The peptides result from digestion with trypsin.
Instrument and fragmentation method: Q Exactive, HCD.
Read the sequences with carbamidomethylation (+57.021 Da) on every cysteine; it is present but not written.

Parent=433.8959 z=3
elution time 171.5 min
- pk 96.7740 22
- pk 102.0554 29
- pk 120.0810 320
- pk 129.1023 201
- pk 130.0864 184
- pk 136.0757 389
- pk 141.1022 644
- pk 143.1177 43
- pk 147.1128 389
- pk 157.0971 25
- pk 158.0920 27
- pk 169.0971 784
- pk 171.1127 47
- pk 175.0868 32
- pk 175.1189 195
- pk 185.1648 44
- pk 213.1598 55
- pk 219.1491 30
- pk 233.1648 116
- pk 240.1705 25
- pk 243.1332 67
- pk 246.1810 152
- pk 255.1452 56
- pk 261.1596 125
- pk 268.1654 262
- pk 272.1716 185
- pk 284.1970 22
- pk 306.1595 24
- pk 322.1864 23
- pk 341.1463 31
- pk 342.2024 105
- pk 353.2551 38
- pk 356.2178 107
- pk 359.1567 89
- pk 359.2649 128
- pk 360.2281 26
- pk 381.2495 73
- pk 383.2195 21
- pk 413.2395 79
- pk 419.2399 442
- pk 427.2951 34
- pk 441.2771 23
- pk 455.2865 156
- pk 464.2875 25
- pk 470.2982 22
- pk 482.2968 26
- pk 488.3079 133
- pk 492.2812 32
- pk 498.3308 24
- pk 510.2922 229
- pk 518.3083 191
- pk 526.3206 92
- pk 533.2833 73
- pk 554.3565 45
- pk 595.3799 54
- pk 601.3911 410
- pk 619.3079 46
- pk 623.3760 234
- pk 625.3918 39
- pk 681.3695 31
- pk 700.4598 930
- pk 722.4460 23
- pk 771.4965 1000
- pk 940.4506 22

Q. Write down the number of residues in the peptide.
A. 11 residues long.

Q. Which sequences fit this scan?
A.
#1 FLVGSDYVFPR (very strong)

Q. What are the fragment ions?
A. 120.0810 (imm. F) | 136.0757 (imm. Y) | 158.0920 (y1-NH3+) | 175.1189 (y1+) | 233.1648 (a2+) | 255.1452 (y2-NH3+) | 261.1596 (b2+) | 272.1716 (y2+) | 359.1567 (internal VGSD) | 360.2281 (b3+) | 419.2399 (y3+) | 518.3083 (y4+) | 619.3079 (b6+) | 681.3695 (y5+) | 940.4506 (y8+)

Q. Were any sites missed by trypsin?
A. None were missed.

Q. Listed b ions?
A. b2, b3 and b6.